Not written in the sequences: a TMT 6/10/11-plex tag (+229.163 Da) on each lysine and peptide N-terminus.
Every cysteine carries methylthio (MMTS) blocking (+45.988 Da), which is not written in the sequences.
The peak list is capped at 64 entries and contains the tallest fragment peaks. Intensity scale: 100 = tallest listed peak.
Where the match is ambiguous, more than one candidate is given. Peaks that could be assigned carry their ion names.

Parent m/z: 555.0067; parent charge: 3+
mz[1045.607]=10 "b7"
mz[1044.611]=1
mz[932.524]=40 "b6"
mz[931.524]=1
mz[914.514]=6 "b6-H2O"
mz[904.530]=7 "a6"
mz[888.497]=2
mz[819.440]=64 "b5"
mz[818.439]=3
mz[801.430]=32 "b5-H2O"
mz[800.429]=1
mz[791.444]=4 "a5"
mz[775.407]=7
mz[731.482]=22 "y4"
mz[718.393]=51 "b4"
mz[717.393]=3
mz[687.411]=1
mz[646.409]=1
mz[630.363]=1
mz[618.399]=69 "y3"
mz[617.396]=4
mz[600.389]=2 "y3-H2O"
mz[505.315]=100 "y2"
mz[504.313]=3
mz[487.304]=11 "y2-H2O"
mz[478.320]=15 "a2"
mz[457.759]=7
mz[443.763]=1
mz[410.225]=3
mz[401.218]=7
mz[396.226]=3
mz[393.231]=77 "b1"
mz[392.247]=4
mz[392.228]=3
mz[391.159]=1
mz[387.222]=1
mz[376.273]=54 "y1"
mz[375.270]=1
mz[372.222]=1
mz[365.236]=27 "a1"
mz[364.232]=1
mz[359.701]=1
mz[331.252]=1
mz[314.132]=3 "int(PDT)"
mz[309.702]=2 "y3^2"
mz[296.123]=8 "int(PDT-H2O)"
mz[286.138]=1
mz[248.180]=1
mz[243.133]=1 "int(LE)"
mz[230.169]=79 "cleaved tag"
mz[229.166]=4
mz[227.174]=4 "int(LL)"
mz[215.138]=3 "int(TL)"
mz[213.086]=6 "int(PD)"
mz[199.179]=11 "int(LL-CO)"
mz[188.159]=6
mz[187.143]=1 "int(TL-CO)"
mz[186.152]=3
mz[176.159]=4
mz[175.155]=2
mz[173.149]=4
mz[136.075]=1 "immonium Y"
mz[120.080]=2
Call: YLPDTLLLEK
How sure: 99%
PTMs: only the fixed ones | Formula: C73[13C]8H133N13[15N]2O21 | Theoretical neutral mass: 1662.0010 Da | Precursor mass error: -1.6 ppm | Explained intensity: 89% | Cleavages seen: 7 of 9 | Protein: Catechol O-methyltransferase (Comt, P22734) | Taxon: Rattus norvegicus

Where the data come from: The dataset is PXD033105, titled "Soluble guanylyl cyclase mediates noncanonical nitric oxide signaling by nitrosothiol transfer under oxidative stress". The study's record names Mus musculus and Rattus norvegicus. Cleavage enzyme: trypsin. MS used: Q Exactive HF.